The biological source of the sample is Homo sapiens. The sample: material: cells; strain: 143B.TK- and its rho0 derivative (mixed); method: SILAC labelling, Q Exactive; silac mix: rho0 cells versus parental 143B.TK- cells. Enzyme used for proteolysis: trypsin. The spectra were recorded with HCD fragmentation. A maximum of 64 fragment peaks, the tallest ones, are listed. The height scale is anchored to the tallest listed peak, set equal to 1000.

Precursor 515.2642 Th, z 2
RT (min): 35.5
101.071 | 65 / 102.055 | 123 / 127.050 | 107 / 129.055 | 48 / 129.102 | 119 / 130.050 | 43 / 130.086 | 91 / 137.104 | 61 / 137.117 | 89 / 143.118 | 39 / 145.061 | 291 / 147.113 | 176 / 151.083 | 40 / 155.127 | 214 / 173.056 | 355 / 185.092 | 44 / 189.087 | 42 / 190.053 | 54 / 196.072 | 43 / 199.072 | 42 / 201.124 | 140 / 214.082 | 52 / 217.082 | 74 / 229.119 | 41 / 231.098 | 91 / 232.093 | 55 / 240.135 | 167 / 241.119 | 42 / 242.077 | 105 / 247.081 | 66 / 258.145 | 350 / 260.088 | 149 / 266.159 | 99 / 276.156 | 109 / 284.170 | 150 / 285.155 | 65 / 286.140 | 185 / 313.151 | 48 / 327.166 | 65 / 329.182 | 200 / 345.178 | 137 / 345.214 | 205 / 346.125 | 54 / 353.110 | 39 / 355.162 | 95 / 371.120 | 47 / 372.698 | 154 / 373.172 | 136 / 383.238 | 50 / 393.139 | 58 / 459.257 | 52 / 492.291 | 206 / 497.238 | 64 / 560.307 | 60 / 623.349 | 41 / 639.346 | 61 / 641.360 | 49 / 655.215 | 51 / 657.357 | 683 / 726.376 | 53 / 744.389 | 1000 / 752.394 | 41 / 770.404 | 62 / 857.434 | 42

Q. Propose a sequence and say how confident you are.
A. {"N[Deamidated]GISPTNPTK": "99%"}

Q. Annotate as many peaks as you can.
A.
129.102,y1-H2O
130.086,y1-NH3
145.061,a2
147.113,y1
173.056,b2
185.092,SP internal
201.124,IS internal
258.145,a3
286.140,b3
313.151,PTN internal
329.182,y6^2
345.178,a4
345.214,y3
355.162,b4-H2O
372.698,y7^2
373.172,b4
459.257,y4
560.307,y5
639.346,y6-H2O
657.357,y6
726.376,y7-H2O
744.389,y7

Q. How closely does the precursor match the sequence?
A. That is an error of 0.0 ppm, since the calculated m/z is 515.2642.